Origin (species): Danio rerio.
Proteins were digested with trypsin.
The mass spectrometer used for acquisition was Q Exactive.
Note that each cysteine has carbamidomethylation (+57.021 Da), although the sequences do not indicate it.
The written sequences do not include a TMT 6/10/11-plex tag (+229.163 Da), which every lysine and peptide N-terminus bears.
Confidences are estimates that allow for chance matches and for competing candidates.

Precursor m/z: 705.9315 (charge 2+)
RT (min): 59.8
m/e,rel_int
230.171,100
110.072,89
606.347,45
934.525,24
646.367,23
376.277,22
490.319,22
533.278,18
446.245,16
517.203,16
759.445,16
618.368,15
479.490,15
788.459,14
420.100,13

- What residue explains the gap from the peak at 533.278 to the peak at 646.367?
  The separation is 113.089, consistent with leucine or isoleucine (L/I) at residue mass 113.084.

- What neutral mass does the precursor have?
  Computed: 1409.848 Da. Method: (m/z − 1.00728) × 2.

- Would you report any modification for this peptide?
  No modification to report.

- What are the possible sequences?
  * TDSLLYLK (prob. 0.99)

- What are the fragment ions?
  cleaved tag 230.171, y1 376.277, b2 446.245, b3 533.278, a4 618.368, b4 646.367, b5 759.445

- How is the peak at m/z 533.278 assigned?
  mz=533.278; ion=b3; description=the first 3 residues (TDS), charge 1+